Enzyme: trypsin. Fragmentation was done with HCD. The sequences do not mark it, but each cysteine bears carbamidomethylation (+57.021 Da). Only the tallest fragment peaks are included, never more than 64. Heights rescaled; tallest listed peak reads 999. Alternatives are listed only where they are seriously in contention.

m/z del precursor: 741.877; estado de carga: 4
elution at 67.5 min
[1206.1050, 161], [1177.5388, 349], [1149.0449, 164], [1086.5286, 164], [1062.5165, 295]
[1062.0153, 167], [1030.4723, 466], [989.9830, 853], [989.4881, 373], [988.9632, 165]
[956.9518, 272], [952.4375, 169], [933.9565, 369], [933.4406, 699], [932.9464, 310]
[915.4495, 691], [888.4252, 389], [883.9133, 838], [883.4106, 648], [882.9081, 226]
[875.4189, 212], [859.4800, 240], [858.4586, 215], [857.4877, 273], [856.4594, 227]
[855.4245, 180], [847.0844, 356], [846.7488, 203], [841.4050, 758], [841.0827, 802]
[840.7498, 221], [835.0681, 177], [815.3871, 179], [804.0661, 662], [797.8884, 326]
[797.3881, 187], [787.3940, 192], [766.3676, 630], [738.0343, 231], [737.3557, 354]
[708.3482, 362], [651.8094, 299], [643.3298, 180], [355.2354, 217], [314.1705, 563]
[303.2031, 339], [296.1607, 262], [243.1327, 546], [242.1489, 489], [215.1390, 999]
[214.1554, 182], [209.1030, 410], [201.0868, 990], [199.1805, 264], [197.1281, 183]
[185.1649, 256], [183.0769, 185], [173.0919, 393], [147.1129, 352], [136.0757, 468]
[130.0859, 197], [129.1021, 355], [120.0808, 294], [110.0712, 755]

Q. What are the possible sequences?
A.
1. EALLQLSSPLHFVNTHFN(deam)GAGSPQDGVK	almost certain

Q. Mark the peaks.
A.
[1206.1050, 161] [?], [1177.5388, 349] [y12+], [1149.0449, 164] [y22++], [1086.5286, 164] [?], [1062.5165, 295] [y20++ 13C]
[1062.0153, 167] [y20++], [1030.4723, 466] [y11+], [989.9830, 853] [?], [989.4881, 373] [?], [988.9632, 165] [?]
[956.9518, 272] [y18++], [952.4375, 169] [?], [933.9565, 369] [?], [933.4406, 699] [?], [932.9464, 310] [?]
[915.4495, 691] [y10+], [888.4252, 389] [y17++], [883.9133, 838] [?], [883.4106, 648] [?], [882.9081, 226] [?]
[875.4189, 212] [?], [859.4800, 240] [?], [858.4586, 215] [?], [857.4877, 273] [?], [856.4594, 227] [?]
[855.4245, 180] [?], [847.0844, 356] [y24+++ 13C], [846.7488, 203] [y24+++], [841.4050, 758] [y9-NH3+], [841.0827, 802] [?]
[840.7498, 221] [?], [835.0681, 177] [?], [815.3871, 179] [?], [804.0661, 662] [y23+++], [797.8884, 326] [?]
[797.3881, 187] [?], [787.3940, 192] [y8+], [766.3676, 630] [y22+++], [738.0343, 231] [?], [737.3557, 354] [y21+++]
[708.3482, 362] [y20+++], [651.8094, 299] [?], [643.3298, 180] [y6+], [355.2354, 217] [internal-LLQ], [314.1705, 563] [b3+]
[303.2031, 339] [y3+], [296.1607, 262] [b3-H2O+], [243.1327, 546] [?], [242.1489, 489] [internal-LQ], [215.1390, 999] [?]
[214.1554, 182] [internal-LQ-CO], [209.1030, 410] [?], [201.0868, 990] [b2+], [199.1805, 264] [?], [197.1281, 183] [?]
[185.1649, 256] [?], [183.0769, 185] [b2-H2O+], [173.0919, 393] [a2+], [147.1129, 352] [y1+], [136.0757, 468] [?]
[130.0859, 197] [y1-NH3+], [129.1021, 355] [y1-H2O+], [120.0808, 294] [F immonium], [110.0712, 755] [H immonium]

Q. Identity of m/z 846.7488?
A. You are looking at y24+++ at m/z 846.7488, which corresponds to the last 24 residues (QLSSPLHFVNTHFNGAGSPQDGVK), charge 3+.

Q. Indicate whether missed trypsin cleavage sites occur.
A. No, none.